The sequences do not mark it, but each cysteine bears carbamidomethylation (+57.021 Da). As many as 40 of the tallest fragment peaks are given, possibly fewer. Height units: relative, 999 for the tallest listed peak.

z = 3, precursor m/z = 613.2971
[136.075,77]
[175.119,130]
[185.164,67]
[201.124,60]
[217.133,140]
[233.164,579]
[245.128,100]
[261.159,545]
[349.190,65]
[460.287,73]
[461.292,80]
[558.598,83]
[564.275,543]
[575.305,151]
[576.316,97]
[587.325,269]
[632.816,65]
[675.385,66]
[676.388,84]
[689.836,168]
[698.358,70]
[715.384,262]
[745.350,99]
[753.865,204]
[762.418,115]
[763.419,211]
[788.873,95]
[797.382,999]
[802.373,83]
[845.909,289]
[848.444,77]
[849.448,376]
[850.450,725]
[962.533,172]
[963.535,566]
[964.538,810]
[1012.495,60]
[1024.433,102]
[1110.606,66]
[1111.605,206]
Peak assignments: y1 +R (175.119), y5 (587.325), y6 +Q (715.384), y10(2+) (575.305), y11(2+) +D (632.816), y12(2+) +N (689.836), y13(2+) +Q (753.865), y14(2+) +S (797.382), y15(2+) +P (845.909), y15(3+) (564.275), b2 +FP (245.128), b7 (802.373), b9 +E[Cation:Na]A (1024.433), y6-NH3 (698.358), y13-NH3(2+) (745.350), y14-NH3(2+) (788.873), a2 (217.133)
Top hit: FPSQNDLEAVQGNIQR and a sodium ion in place of a proton (+21.982 Da), position not fixed by the fragments (very likely)

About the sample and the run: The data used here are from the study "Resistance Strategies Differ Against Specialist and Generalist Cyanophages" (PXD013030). The sample: organism: Synechococcus; treatment: uninfected. The enzyme used for digestion was trypsin. The spectra come from Q Exactive, and fragmentation was by HCD.